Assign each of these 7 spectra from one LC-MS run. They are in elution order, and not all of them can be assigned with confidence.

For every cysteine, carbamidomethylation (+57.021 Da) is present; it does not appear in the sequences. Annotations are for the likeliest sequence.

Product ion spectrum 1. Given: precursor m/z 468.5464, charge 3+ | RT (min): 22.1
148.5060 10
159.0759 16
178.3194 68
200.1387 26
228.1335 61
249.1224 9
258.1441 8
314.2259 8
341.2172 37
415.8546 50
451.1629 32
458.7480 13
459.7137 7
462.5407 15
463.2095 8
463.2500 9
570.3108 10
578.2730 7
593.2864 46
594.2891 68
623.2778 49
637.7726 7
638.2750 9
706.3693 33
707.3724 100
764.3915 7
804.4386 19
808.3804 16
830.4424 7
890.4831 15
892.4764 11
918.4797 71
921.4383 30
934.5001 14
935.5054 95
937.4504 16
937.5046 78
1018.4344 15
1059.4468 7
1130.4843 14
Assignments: 623.28 is y11²⁺, 415.85 is y11³⁺, 1018.43 is z9, 159.08 is b2, 1059.45 is c9, 1130.48 is c10, 637.77 is c12²⁺, 228.13 is a3, 462.54 is p-H2O³⁺, 638.28 is c12²⁺ 13C
Matches:
1. ASPNLMMHCASGK - high, 90%
Precursor error: +1.3 ppm; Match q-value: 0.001

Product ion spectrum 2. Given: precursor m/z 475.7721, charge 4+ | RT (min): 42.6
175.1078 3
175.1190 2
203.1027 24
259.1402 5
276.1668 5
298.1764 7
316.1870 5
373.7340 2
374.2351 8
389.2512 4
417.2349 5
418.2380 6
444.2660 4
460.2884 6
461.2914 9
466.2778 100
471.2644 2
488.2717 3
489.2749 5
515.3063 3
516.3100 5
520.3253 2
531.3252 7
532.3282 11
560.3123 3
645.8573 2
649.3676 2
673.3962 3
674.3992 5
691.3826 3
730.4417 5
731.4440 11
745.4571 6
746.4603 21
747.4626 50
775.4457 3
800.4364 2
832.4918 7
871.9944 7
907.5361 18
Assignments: nothing assigned
Matches: no confident match
Several fragments fit a peptide of similar m/z: TTLTAALTR (2+), giving 175.12 is y1, 203.10 is b2, 276.17 is y2, 316.19 is b3, 389.25 is y3, 417.23 is b4, 460.29 is y4, 488.27 is b5, 531.33 is y5, 745.46 is y7

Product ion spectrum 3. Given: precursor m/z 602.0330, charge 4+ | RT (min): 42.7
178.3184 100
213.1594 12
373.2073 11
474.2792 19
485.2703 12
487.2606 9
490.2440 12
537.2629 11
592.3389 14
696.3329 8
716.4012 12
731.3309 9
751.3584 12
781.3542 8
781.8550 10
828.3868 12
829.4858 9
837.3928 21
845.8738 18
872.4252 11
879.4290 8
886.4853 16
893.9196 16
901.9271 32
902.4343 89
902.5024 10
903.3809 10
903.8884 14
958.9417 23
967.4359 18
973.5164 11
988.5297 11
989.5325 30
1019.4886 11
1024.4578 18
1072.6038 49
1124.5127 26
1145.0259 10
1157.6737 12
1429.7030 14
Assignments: 828.39 is z16²⁺, 901.93 is z17²⁺, 490.24 is c4, 751.36 is c6, 781.35 is c15²⁺, 845.87 is c16²⁺, 903.38 is c17²⁺, 967.44 is c18²⁺, 1024.46 is c19²⁺, 1124.51 is c21²⁺, 781.86 is c15²⁺ 13C, 903.89 is c17²⁺ 13C
Matches:
1. LQCANFAHGVAGCGTEDKNSLR - high, 90%
Precursor error: +0.7 ppm; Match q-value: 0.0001

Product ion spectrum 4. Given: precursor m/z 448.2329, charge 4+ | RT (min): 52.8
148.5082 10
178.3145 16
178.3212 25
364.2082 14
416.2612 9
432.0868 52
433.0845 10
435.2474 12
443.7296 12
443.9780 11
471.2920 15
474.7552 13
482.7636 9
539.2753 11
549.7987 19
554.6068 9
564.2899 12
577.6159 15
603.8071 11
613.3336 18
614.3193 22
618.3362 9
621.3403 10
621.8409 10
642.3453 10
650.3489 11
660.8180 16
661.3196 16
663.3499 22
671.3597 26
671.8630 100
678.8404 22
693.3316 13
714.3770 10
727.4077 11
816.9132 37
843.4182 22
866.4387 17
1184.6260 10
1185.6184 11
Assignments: 482.76 is y7²⁺, 435.25 is z3, 564.29 is z4, 693.33 is z5, 474.76 is z7²⁺, 539.28 is z8²⁺, 660.82 is z10²⁺, 471.29 is c4, 714.38 is c6, 843.42 is c7, 549.80 is c9²⁺, 614.32 is c10²⁺, 678.84 is c11²⁺, 816.91 is c13²⁺, 661.32 is b11-H2O²⁺, 443.73 is p-H2O⁴⁺, 443.98 is p-NH3⁴⁺
Matches:
1. LKPDDQERVEEYLR - very high, 99%
Precursor error: +1.0 ppm; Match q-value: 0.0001

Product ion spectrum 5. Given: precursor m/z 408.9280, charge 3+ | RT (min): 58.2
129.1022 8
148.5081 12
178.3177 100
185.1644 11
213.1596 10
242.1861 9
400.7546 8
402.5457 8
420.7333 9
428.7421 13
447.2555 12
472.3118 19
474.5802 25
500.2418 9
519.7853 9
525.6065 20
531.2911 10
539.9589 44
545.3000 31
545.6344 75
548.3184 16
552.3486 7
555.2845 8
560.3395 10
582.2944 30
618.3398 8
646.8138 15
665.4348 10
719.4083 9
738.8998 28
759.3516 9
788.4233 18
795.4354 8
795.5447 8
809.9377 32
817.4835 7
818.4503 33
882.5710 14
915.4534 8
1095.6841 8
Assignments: 447.26 is y5, 560.34 is y6, 552.35 is b6, 665.43 is b7, 795.54 is c8, 882.57 is c9, 1095.68 is c12, 129.10 is y1-H2O
Matches:
1. KVAVPGLISVGGK - high, 90%
Precursor error: +1.6 ppm; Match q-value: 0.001

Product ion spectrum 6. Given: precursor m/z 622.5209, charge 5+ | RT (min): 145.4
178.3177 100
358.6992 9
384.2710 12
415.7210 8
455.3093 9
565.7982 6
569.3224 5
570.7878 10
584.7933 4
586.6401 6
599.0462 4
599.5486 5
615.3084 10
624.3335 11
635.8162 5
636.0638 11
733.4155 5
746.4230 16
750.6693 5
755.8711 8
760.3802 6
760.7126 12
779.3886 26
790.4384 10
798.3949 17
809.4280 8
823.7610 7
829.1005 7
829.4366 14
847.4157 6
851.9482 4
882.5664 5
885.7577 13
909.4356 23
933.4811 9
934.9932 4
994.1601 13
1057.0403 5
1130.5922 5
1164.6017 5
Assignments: 760.38 is y20³⁺, 779.39 is y21³⁺, 798.39 is y22³⁺, 885.76 is z24³⁺, 909.44 is z25³⁺, 569.32 is b5, 358.70 is b6²⁺, 415.72 is b8²⁺, 847.42 is b23³⁺, 384.27 is c3, 455.31 is c4, 733.42 is c6, 790.44 is c7, 1130.59 is c10, 565.80 is c10²⁺, 755.87 is c14²⁺, 1057.04 is c19²⁺, 760.71 is y20³⁺ 13C
Matches:
1. RIPAMFGGPWDAHGQLFLTLEAMGVEHK - high, 90%
Precursor error: +6.7 ppm; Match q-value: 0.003

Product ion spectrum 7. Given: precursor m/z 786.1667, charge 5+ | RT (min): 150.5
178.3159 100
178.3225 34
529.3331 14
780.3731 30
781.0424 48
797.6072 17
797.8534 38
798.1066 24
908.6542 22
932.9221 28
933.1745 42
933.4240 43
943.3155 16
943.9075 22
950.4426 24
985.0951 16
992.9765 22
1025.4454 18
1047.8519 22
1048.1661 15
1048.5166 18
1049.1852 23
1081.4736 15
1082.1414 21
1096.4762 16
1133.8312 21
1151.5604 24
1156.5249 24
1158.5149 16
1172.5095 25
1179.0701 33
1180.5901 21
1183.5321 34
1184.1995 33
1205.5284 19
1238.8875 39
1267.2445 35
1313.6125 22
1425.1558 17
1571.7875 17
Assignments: 985.10 is y25³⁺, 1025.45 is z26³⁺, 1133.83 is z29³⁺, 1183.53 is b22²⁺, 529.33 is c5, 992.98 is c18²⁺, 1156.52 is c21²⁺, 1425.16 is c26²⁺, 950.44 is c26³⁺, 1096.48 is c29³⁺
Matches:
1. VVVVDLDPHGSMTSYFGYDPDALEHSCYDLFLHK - low, 60%

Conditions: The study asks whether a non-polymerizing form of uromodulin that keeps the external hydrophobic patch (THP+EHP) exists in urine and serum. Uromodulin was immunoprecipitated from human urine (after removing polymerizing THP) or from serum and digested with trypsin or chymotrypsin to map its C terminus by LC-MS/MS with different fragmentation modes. Sample details: organism: Homo sapiens; method: Orbitrap Fusion Lumos, trypsin digest, EThcD. enzyme=trypsin. Peptide fragmentation: EThcD.